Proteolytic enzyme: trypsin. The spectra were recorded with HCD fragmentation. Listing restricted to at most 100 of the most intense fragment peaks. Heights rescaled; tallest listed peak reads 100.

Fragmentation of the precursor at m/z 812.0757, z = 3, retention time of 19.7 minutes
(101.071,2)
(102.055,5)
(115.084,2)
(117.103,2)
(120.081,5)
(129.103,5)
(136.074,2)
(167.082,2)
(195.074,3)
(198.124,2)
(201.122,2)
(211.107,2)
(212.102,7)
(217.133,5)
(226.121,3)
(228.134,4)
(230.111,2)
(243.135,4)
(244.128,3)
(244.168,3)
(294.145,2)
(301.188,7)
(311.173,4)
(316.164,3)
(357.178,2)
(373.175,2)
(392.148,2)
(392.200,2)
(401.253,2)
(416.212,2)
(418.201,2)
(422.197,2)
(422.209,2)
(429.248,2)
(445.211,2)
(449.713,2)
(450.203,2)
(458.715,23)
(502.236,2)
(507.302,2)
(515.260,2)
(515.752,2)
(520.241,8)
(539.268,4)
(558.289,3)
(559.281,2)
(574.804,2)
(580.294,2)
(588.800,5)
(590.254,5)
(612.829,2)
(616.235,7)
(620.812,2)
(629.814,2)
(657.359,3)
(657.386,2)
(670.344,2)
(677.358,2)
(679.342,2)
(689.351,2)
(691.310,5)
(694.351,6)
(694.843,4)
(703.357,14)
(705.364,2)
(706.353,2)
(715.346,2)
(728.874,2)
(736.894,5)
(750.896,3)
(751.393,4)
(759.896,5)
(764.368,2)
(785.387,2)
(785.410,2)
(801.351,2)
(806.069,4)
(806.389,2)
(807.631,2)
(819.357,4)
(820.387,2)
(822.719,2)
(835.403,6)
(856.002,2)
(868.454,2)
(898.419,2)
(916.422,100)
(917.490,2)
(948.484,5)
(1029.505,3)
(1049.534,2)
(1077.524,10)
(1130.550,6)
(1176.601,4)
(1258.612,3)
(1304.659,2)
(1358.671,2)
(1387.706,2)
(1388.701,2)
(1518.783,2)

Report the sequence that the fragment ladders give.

Precursor (3+) at m/z 812.0757: neutral mass 2433.205 Da.

y ions: C-terminus first, starting mass water plus a proton (19.018):
y2 244.168: +225.150 = a gap consistent with K + P
y3 301.188: +57.020 = G
y4 416.212: +115.024 = D
y 590.254: +174.042 = residues not identified by this step
y 691.310: +101.056 = T
y 819.357: +128.047 = Q
y 916.422: +97.065 = P
y 1029.505: +113.083 = L/I
y 1130.550: +101.045 = T
y 1258.612: +128.062 = Q
Delta (MH+ - last y): 1175.60 = residues not identified by this step

Stepping through the b ions from the N-terminus, beginning from a proton (1.007):
b2 244.128: +243.121 = a gap consistent with D + K, or G + W, or R + S
b3 373.175: +129.047 = E
b4 520.241: +147.066 = F
b6 764.368: +244.127 = a gap consistent with F + P, or L/I + M
b7 835.403: +71.035 = A
b8 948.484: +113.081 = L/I
b9 1077.524: +129.040 = E
b10 1176.601: +99.077 = V
b11 1304.659: +128.058 = Q
b13 1518.783: +214.124 = a gap consistent with L/I + T

Partial sequence: <gap 243.121>EF<gap 244.127>ALEVQTLPQT<gap 174.042>DG<gap 225.150>. Leu and Ile weigh the same, so both are written L.

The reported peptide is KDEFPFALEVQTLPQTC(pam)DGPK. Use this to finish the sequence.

243.121: KD, 243.122 by calculation
244.127: PF, 244.121 by calculation
174.042: C(pam), 174.046 by calculation
225.150: PK, 225.148 by calculation
Peptide mass: 2433.189 Da (calculated).

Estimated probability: 90%
Assignments:
y8	916.422
y8^2	458.715
b12^2	703.357
b9	1077.524
b4	520.241
y3	301.188
b12-18^2	694.351
b7	835.403
y10	1130.550
y6	691.310
b13^2	759.896
b8	948.484
imm(E)	102.055
b10^2	588.800
y5	590.254
imm(F)	120.081
y1-18	129.103
internal-VQ	228.134
b13-17^2	751.393
prec-18^3	806.069
b10	1176.601
b9^2	539.268
internal-LE	243.135
b12-17^2	694.843
y7	819.357
internal-PFALE	558.289
internal-PFA	316.164
y2	244.168
y11	1258.612
internal-PFALEV	657.359
b13-18^2	750.896
b2-18	226.121
b2	244.128
y9	1029.505
y11-18^2	620.812
b6	764.368
b13	1518.783
y8-17^2	450.203
b4-18	502.236
imm(Q)	101.071
y8-18	898.419
b11	1304.659
internal-EVQ	357.178
b3	373.175
b12-18 13C	1388.701
y4	416.212
y9^2	515.260
prec-17^3	806.389
internal-PFAL	429.248
y8-18^2	449.713
y11^2	629.814
y12-18^2	670.344
b7^2	418.201
a9	1049.534
y7-18	801.351
internal-DEF	392.148
internal-FPF	392.200
b10-17^2	580.294
y12^2	679.342
b12-18	1387.706